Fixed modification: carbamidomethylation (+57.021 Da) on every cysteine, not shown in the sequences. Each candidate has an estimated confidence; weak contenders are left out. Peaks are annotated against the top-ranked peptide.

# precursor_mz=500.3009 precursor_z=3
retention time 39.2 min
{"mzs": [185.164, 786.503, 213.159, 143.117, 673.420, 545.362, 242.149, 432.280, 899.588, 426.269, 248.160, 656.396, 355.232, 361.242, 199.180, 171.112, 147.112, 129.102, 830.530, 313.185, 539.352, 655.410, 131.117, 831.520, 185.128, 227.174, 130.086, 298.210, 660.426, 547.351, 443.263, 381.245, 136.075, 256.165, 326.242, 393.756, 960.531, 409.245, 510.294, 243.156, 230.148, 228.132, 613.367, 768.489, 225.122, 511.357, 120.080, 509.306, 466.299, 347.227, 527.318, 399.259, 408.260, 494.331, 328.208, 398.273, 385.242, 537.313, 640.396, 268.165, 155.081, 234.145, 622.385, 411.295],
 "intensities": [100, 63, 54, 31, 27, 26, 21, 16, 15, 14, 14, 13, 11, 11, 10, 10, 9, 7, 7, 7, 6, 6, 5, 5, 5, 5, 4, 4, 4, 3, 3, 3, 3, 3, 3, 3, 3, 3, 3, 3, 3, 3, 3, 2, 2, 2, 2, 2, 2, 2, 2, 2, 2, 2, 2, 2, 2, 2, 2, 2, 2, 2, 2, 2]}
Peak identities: 147.112: y(1) +K, 960.531: y(9), 537.313: y(10)^2 +L, 171.112: b(2) +AV, 242.149: b(3) +A, 313.185: b(4) +A, 426.269: b(5) +L, 539.352: b(6) +L, 527.318: b(11)^2, 129.102: y(1)-18, 130.086: y(1)-17, 613.367: y(6)-18, 408.260: b(5)-18, 143.117: a(2), 398.273: a(5), 511.357: a(6)
Hits:
#1 AVAALLETVKGEVAK | 99%
Mods: none | Elemental formula: C67H119N17O21 | Calculated mass: 1497.8766 Da | Error: +2.8 ppm | Observed mass: 1497.881 Da | Residues whose order the peaks leave open: A1-V2, E7-G11, E12-A14
Probable second peptide in the scan: VLLQLALTK/2 at m/z 499.83, with 213.159: b(2), 248.160: y(2), 326.242: b(3), 361.242: y(3), 432.280: y(4), 545.362: y(5), 673.420: y(6), 786.503: y(7), 899.588: y(8)

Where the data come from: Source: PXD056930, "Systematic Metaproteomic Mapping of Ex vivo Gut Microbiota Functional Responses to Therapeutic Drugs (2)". Recorded for this sample: organism: human gut metagenome; material: feces (ex vivo cultured gut microbiota). Peptides were generated by digestion with trypsin. Run on Orbitrap Exploris 480, fragmented with HCD.